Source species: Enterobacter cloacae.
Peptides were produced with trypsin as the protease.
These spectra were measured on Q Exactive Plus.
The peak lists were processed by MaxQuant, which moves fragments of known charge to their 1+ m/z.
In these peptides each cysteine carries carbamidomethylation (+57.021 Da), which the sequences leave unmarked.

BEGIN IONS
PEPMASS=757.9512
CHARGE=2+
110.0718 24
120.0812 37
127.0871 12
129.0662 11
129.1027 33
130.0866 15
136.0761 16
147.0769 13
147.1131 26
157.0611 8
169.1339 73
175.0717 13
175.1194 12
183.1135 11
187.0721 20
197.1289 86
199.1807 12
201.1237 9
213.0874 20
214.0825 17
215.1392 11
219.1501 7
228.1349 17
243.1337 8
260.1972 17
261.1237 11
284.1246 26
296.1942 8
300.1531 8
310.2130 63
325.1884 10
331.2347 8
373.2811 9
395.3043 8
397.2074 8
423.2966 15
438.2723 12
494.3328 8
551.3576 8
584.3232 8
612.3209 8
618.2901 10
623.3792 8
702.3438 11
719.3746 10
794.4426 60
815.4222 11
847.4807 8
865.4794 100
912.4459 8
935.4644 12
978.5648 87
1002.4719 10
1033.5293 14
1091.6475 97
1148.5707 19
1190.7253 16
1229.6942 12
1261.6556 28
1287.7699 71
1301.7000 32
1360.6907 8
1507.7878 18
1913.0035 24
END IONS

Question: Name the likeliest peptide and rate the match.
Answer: {"GAVPVLLAGNSYLLK": "99%"}

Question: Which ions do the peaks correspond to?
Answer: 129.07 [b2], 129.10 [y1-H2O], 130.09 [y1-NH3], 136.08 [imm Y], 147.11 [y1], 228.13 [b3], 260.20 [y2], 310.21 [int PVL], 325.19 [b4], 373.28 [y3], 423.30 [int PVLL], 494.33 [int PVLLA], 551.36 [int PVLLAG], 623.38 [y5], 794.44 [y7], 865.48 [y8], 978.56 [y9], 1091.65 [y10], 1190.73 [y11], 1287.77 [y12]

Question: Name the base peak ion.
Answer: The peak at m/z 865.4794 belongs to y8, i.e. the last 8 residues (AGNSYLLK), charge 1+.

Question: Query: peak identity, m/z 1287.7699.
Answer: The identity of the m/z 1287.7699 peak is y12: the last 12 residues (PVLLAGNSYLLK), charge 1+.